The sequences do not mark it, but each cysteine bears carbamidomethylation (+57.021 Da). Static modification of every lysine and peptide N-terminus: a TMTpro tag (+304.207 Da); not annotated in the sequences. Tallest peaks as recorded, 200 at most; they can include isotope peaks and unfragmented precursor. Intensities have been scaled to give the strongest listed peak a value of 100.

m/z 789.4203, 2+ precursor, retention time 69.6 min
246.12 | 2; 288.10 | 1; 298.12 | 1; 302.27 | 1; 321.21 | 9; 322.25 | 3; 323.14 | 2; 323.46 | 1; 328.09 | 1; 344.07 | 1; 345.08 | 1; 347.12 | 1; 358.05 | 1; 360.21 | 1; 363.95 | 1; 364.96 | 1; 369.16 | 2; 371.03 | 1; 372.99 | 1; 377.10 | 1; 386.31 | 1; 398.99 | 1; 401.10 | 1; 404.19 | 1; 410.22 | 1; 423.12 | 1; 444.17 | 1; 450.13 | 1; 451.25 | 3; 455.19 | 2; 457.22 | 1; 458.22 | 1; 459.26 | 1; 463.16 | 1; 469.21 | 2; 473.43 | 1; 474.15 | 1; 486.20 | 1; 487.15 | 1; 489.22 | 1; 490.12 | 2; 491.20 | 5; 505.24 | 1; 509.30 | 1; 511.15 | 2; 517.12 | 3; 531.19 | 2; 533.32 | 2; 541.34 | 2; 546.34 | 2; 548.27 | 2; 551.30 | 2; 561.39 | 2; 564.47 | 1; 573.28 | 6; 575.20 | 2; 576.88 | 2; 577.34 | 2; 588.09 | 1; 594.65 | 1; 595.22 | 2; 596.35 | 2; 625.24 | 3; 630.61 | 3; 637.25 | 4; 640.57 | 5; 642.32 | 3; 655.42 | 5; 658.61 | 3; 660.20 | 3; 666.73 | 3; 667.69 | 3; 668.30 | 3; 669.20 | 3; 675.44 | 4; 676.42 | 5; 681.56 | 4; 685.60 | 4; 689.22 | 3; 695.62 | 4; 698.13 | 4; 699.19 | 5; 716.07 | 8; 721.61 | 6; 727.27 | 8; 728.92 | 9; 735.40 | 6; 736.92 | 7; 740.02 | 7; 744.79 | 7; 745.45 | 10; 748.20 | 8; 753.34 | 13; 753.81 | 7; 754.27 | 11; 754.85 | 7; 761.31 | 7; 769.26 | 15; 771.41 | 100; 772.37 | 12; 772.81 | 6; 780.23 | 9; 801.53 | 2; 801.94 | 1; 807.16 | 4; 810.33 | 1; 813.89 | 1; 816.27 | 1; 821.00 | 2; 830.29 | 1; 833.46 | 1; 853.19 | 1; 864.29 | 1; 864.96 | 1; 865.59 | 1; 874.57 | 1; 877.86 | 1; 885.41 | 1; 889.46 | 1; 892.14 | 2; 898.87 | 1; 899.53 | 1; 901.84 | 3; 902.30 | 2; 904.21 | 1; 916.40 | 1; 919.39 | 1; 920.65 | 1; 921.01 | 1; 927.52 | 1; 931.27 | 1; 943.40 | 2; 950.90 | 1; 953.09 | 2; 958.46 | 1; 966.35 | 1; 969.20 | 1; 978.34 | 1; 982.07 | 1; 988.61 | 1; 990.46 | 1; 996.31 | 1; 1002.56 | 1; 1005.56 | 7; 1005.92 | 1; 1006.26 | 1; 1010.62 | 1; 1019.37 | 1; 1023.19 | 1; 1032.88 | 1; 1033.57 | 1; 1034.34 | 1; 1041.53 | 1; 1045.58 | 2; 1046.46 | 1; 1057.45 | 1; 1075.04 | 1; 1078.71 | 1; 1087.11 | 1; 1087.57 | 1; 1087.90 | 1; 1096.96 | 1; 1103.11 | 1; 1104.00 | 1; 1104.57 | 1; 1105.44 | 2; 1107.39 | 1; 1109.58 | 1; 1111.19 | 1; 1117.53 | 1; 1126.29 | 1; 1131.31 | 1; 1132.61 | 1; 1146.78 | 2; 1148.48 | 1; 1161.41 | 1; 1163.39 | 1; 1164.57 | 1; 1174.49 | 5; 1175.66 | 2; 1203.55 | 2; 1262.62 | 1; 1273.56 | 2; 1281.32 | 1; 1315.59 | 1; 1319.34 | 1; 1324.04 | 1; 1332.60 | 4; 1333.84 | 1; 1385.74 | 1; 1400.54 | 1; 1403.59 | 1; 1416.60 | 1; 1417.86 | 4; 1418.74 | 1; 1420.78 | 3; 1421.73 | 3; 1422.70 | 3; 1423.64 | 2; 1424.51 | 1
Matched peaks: 573.28 y5, 801.53 y7 +LD, 1174.49 y10 +EED, 533.32 b2 +VE, 1005.56 b6, 1332.60 b9 +VVE, 780.23 p-H2O²⁺, 1175.66 y10 isotope
Best match: VEEDLDVVEAR
How sure: 0.90
Error: -0.5 ppm
Share of listed intensity explained: 6%
Backbone bonds with an ion: 5 of 10
Protein match: Transcriptional regulator, MerR family (KY5_3757c, A0A291QBE2)
Observed mass: 1576.826 Da
Order taken from the database: E3-D4, L5-D6, V7-E9, A10-R11

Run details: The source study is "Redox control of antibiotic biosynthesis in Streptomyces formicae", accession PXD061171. Sample: Streptomyces formicae. Sample details: material: whole-cell biomass; medium: SFM agar; time: 5 days growth. Peptides were produced with trypsin as the protease. Measured on Orbitrap Eclipse (CID). Fragment m/z values are accurate only to about 0.5.